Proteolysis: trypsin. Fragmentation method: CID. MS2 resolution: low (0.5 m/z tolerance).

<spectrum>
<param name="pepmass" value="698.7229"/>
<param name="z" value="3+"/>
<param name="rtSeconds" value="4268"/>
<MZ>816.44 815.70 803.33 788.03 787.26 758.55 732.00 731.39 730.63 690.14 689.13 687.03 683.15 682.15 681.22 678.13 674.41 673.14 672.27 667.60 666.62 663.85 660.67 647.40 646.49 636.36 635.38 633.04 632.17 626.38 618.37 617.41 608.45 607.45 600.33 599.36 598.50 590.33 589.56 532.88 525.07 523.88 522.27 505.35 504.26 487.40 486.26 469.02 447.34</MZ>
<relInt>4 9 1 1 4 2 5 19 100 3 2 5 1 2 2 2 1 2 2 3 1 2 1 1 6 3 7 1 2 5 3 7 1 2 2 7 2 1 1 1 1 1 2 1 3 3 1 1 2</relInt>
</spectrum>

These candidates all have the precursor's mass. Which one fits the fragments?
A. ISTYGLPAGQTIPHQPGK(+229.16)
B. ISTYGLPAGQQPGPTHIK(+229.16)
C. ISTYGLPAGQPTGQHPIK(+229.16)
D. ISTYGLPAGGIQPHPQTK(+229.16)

Answer D: ISTYGLPAGGIQPHPQTK(+229.16). How many b and y ions match? 10 for A, 11 for B, 11 for C and 13 for D.

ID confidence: high, 99%
What each peak is: 646.49 = y10++, 730.63 = y12++, 815.70 = y14++, 635.38 = b6, 504.26 = b5-H2O, 505.35 = b5-H2O isotope, 636.36 = b6 isotope